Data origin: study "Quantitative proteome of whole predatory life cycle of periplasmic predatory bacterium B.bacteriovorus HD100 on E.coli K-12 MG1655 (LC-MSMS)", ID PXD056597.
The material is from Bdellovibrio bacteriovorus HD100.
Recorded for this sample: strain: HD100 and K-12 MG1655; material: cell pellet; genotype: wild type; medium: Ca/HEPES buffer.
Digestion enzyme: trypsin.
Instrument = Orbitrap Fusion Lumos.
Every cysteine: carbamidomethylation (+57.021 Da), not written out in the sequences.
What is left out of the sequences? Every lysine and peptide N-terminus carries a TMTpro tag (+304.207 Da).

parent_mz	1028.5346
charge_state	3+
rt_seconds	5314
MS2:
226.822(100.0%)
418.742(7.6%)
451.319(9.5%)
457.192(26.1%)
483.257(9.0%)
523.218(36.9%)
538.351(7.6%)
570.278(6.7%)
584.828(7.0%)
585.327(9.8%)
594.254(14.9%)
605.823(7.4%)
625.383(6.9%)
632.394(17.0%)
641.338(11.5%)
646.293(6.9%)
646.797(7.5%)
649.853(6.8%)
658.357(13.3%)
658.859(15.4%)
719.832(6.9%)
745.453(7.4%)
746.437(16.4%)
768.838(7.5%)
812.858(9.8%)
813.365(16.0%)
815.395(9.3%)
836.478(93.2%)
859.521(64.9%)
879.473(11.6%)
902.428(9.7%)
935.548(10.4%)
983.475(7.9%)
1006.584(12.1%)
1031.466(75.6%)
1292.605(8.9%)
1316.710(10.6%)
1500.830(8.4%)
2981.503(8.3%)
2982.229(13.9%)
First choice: TM(ox)DFSEPYFDAVQLIAVPNSSK
Probability: 0.90
PTMs: oxidation on M2; Chemical formula: C127[13C]14H217N27[15N]4O43S; Matched intensity: 40%; Cleavages seen: 9 of 21; Organism: Bdellovibrio bacteriovorus; Observed mass: 3082.582 Da; Order not fixed by the main ion series: T1-F4, P7-I15, P18-N19
Peaks accounted for:
- y5^2, 418.742
- y1, 451.319
- internal PYFD, 523.218
- y2, 538.351
- internal PYFDA, 594.254
- y3, 625.383
- b4, 815.395
- y5, 836.478
- b5, 902.428
- y6, 935.548
- y7, 1006.584
- b6, 1031.466